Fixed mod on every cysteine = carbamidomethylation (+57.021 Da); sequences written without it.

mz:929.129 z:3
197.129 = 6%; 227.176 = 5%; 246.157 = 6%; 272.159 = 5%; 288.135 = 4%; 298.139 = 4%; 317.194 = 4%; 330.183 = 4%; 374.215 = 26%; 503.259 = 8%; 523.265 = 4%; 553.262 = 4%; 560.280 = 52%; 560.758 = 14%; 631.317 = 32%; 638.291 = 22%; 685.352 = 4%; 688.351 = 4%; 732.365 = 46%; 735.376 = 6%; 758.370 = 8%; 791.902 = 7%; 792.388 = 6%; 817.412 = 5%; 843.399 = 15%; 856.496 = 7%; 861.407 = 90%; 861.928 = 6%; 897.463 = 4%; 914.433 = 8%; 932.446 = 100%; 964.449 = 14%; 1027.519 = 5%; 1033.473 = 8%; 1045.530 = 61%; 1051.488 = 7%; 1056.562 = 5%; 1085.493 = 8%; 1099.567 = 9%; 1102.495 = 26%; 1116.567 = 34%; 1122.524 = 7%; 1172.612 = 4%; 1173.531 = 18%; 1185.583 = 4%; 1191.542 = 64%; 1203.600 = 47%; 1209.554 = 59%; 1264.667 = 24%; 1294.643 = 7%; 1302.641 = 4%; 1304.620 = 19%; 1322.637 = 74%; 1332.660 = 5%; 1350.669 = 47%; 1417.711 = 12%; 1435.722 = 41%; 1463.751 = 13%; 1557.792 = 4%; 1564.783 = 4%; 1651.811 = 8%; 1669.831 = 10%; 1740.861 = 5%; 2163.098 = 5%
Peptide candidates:
1) SIGHQDPGATSSALLFSALAETAGEGAAR (0.98)
Monoisotopic mass: 2784.3678 Da
Intensity explained: 85%
Backbone bonds with an ion: 19 of 28
From protein: PTS-dependent dihydroxyacetone kinase, ADP-binding subunit DhaL (dhaL, A0ABY3ZG24)
Observed mass: 2784.365 Da
Stretches of unproven order: S1-Q5, P7-T10, S12-A13, A28-R29
Marked peaks:
197.129 = 6% = ?; 227.176 = 5% = internal LL; 246.157 = 6% = y_2+; 272.159 = 5% = internal SAL; 288.135 = 4% = ?; 298.139 = 4% = ?; 317.194 = 4% = y_3+; 330.183 = 4% = ?; 374.215 = 26% = y_4+; 503.259 = 8% = y_5+; 523.265 = 4% = b_5+; 553.262 = 4% = ?; 560.280 = 52% = y_6+; 560.758 = 14% = b_12-H2O++; 631.317 = 32% = y_7+; 638.291 = 22% = b_6+; 685.352 = 4% = ?; 688.351 = 4% = ?; 732.365 = 46% = y_8+; 735.376 = 6% = ?; 758.370 = 8% = ?; 791.902 = 7% = b_16++; 792.388 = 6% = ?; 817.412 = 5% = ?; 843.399 = 15% = y_9-H2O+; 856.496 = 7% = ?; 861.407 = 90% = y_9+; 861.928 = 6% = b_18-H2O++; 897.463 = 4% = ?; 914.433 = 8% = y_10-H2O+; 932.446 = 100% = y_10+; 964.449 = 14% = b_10+; 1027.519 = 5% = b_21++; 1033.473 = 8% = b_11-H2O+; 1045.530 = 61% = y_11+; 1051.488 = 7% = b_11+; 1056.562 = 5% = ?; 1085.493 = 8% = ?; 1099.567 = 9% = ?; 1102.495 = 26% = ?; 1116.567 = 34% = y_12+; 1122.524 = 7% = ?; 1172.612 = 4% = ?; 1173.531 = 18% = ?; 1185.583 = 4% = y_13-H2O+; 1191.542 = 64% = b_13-H2O+; 1203.600 = 47% = y_13+; 1209.554 = 59% = b_13+; 1264.667 = 24% = ?; 1294.643 = 7% = a_14+; 1302.641 = 4% = ?; 1304.620 = 19% = b_14-H2O+; 1322.637 = 74% = b_14+; 1332.660 = 5% = y_14-H2O+; 1350.669 = 47% = y_14+; 1417.711 = 12% = b_15-H2O+; 1435.722 = 41% = b_15+; 1463.751 = 13% = y_15+; 1557.792 = 4% = ?; 1564.783 = 4% = b_16-H2O+; 1651.811 = 8% = b_17-H2O+; 1669.831 = 10% = b_17+; 1740.861 = 5% = b_18+; 2163.098 = 5% = ?

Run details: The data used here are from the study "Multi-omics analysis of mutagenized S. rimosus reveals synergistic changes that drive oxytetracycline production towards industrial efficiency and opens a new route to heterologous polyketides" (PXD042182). Sample species: Streptomyces rimosus subsp. rimosus. Sample conditions: material: cells. Peptides were produced with trypsin as the protease. Data acquired on Q Exactive HF. Fragment m/z values are singly charged equivalents where a charge could be assigned, and as recorded otherwise.